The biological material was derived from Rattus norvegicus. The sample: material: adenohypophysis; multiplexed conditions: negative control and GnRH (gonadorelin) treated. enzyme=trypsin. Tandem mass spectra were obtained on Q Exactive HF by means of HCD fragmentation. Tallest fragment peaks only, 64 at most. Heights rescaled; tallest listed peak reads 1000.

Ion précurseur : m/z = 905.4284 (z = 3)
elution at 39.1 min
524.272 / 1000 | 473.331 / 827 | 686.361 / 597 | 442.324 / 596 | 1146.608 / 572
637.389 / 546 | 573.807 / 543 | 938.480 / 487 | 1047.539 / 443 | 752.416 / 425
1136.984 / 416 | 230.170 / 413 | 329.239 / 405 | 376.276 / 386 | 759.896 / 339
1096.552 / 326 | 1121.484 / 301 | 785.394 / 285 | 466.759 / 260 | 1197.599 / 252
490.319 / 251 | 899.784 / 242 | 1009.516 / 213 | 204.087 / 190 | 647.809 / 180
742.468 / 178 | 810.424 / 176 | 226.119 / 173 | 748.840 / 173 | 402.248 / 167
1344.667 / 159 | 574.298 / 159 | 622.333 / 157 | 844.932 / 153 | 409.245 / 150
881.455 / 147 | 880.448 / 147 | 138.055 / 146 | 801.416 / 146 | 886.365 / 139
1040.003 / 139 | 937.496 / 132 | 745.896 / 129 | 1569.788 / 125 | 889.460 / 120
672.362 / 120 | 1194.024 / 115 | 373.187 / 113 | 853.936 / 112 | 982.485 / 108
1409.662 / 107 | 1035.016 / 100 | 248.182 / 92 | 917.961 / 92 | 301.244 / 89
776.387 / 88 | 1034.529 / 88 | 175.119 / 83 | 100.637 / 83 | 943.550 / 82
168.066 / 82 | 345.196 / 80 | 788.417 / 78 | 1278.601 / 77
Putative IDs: {"[+229.1629]-VIPFAADC[+57.0215]DSDEC[+57.0215]TC[+57.0215]RDPK[+229.1629]": "90%"}
Elemental formula: C107[13C]8H182N28[15N]2O39S3; Calculated mass: 2713.2552 Da; Bond coverage: 7 of 18; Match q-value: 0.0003; Source protein: Pappalysin 2 (Pappa2, A0A0G2JU68); Observed mass: 2713.263 Da
Ions assigned: 473.331 -> y2, 442.324 -> b2, 1136.984 -> y17 2+, 230.170 -> whole tag, 329.239 -> b1, 376.276 -> y1, 1121.484 -> b17 2+, 647.809 -> y8 2+, 748.840 -> y10 2+, 886.365 -> y12 2+, 301.244 -> a1, 943.550 -> b7
Probably mixed in: [+229.1629]-DK[+229.1629]DDDVPQFTSAGENFNK[+229.1629] (3+), giving 490.319 -> y2, 637.389 -> y3, 937.496 -> y6, 1047.539 -> b5, 1146.608 -> b6